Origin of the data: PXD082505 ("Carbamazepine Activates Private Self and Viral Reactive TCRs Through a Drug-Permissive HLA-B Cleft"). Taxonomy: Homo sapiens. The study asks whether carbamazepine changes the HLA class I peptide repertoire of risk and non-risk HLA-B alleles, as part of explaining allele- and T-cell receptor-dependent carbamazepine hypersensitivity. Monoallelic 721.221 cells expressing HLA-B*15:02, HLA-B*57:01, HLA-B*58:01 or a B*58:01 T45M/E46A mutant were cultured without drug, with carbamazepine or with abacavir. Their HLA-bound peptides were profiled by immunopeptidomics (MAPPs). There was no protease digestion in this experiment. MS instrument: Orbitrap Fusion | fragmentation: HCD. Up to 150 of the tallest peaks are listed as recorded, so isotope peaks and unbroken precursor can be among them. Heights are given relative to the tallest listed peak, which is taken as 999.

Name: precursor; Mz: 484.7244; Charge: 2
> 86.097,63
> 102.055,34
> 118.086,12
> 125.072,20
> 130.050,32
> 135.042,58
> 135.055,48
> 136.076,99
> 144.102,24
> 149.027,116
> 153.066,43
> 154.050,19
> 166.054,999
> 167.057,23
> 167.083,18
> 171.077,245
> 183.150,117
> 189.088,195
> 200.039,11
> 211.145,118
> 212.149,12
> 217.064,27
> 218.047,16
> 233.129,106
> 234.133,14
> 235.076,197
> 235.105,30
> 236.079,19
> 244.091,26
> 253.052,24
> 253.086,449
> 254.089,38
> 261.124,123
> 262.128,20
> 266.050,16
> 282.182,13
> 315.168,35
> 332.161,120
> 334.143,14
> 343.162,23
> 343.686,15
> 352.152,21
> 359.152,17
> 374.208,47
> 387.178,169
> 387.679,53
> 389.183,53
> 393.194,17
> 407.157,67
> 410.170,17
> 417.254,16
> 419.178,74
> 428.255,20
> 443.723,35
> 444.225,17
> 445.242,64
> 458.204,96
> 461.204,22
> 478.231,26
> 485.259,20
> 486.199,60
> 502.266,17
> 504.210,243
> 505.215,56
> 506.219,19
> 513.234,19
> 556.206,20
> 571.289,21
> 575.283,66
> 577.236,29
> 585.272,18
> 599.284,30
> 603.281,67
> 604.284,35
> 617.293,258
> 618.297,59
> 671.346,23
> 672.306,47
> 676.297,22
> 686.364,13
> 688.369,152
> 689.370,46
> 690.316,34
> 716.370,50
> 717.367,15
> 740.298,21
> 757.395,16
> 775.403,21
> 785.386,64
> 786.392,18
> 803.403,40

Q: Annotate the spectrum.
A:
mz,ion
166.054,y(1)
253.086,y(2)
352.152,y(3)
211.145,b(2)
374.208,b(3)
445.242,b(4)
502.266,b(5)
617.293,b(6)
716.370,b(7)
803.403,b(8)
102.055,y(1)-CH4SO
189.088,y(2)-CH4SO
235.076,y(2)-H2O
334.143,y(3)-H2O
577.236,y(6)-H2O
740.298,y(7)-H2O
599.284,b(6)-H2O
785.386,b(8)-H2O
183.150,a(2)
688.369,a(7)
775.403,a(8)
233.129,int PY-CO
244.091,int AGD
261.124,int PY
332.161,int PYA
343.162,int AGDV
389.183,int PYAG
407.157,int YAGD
504.210,int PYAGD
603.281,int PYAGDV
86.097,imm(L/I)
136.076,imm(Y)
167.057,y(1) isotope
212.149,b(2) isotope
234.133,int PY-CO isotope
236.079,y(2)-H2O isotope
254.089,y(2) isotope
262.128,int PY isotope
505.215,int PYAGD isotope
506.219,int PYAGD 2nd isotope
604.284,int PYAGDV isotope
618.297,b(6) isotope
689.370,a(7) isotope
717.367,b(7) isotope
786.392,b(8)-H2O isotope

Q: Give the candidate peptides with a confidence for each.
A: LPYAGDVSM(+15.99)
Conf.: 99%

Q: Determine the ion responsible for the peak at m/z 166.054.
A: The ion y(1) gives the peak at m/z 166.054; it corresponds to the last residue (M), charge 1+.

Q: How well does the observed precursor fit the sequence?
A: The calculated m/z comes out at 484.7233, for an error of +2.2 ppm.

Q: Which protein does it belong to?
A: Plasminogen activator inhibitor 2 (SERPINB2, P05120), residues 256 to 264.

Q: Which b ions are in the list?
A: b2, b3, b4, b5, b6, b7 and b8.